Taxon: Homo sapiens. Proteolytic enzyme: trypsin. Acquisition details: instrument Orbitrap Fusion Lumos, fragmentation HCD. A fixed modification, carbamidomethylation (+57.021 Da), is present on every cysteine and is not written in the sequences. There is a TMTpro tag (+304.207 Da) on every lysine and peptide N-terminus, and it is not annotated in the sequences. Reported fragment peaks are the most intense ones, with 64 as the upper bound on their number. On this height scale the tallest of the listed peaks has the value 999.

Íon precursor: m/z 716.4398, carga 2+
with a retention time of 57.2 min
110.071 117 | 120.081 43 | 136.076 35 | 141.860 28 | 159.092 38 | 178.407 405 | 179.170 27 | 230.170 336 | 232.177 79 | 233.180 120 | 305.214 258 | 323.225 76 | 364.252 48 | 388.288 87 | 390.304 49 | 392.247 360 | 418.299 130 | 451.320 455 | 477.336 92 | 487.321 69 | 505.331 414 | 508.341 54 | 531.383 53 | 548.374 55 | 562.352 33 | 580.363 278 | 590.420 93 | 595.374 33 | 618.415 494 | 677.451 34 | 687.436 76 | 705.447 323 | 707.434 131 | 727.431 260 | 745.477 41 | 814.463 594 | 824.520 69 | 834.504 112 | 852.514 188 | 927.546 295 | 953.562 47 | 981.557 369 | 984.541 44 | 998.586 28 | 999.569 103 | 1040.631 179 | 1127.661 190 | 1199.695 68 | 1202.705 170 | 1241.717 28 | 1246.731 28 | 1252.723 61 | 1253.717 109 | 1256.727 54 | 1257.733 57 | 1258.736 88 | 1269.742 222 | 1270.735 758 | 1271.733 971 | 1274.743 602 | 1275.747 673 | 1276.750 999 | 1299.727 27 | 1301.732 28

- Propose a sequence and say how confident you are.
  SLLSFEK
P(correct): 99%
Alternative assignments: nothing close

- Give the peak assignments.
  {"imm(F)": 120.081, "whole tag": 305.214, "a1": 364.252, "b1": 392.247, "y1": 451.320, "a2": 477.336, "b2-H2O": 487.321, "b2": 505.331, "y2-H2O": 562.352, "y2": 580.363, "a3": 590.420, "b3": 618.415, "a4": 677.451, "b4-H2O": 687.436, "b4": 705.447, "prec-H2O^2": 707.434, "y3": 727.431, "y4": 814.463, "a5": 824.520, "b5-H2O": 834.504, "b5": 852.514, "y5": 927.546, "a6": 953.562, "b6": 981.557, "y6": 1040.631}

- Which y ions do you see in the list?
  y1, y2, y3, y4, y5 and y6.

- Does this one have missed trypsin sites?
  No missed sites.

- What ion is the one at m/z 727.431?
  At m/z 727.431: y3, corresponding to the last 3 residues (FEK), charge 1+.

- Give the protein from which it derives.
  Zinc finger TRAF-type-containing protein 1 (ZFTRAF1, P0DTL6), residues 264 to 270 (other genes whose proteins hold it: 1).